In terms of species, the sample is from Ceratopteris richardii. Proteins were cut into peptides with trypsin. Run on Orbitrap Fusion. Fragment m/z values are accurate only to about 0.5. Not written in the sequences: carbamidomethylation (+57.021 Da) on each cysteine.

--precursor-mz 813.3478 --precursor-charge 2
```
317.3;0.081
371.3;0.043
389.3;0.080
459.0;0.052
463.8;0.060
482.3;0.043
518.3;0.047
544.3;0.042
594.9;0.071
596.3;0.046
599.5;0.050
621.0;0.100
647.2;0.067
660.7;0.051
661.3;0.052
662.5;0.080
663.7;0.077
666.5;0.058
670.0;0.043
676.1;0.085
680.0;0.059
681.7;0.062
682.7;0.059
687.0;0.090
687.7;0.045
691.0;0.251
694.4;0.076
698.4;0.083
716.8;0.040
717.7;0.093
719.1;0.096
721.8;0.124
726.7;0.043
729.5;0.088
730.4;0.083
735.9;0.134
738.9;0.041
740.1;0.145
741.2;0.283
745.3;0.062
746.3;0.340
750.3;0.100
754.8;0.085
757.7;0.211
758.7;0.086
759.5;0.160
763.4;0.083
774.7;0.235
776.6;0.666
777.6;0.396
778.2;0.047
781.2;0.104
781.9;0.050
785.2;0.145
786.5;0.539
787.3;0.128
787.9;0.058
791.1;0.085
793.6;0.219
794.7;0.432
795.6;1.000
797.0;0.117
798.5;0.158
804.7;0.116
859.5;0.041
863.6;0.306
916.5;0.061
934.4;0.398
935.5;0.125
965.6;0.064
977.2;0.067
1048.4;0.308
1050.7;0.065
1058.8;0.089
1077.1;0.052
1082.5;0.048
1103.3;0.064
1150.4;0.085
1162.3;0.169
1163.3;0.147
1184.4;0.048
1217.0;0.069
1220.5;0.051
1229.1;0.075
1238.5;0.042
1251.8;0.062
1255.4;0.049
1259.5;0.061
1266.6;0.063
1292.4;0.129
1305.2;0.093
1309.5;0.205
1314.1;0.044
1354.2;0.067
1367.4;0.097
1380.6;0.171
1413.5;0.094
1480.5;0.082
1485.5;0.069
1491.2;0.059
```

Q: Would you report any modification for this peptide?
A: Yes, the peptide carries oxidation on M4.

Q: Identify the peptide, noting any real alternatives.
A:
1) MNAM(ox)NNASDNASELK (confidence 98%)

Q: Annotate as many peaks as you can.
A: [(389.3, "y3 +ELK"), (661.3, "y6 +NAS"), (776.6, "y7 +D"), (863.6, "y8 +S"), (934.4, "y9 +A"), (1048.4, "y10 +N"), (1162.3, "y11 +N"), (1309.5, "y12 +M(ox)"), (1380.6, "y13 +A"), (691.0, "y13^2"), (317.3, "b3 +MNA"), (763.4, "b7"), (1150.4, "b11"), (371.3, "y3-H2O"), (1292.4, "y12-NH3"), (745.3, "b7-H2O"), (746.3, "b7-NH3"), (1220.5, "b12-NH3"), (777.6, "y7 isotope"), (935.5, "y9 isotope"), (1163.3, "y11 isotope")]

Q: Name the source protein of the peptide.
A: F-ATPase gamma subunit (KP509_22G059100, A0A8T2S5K9), residues 339 to 353.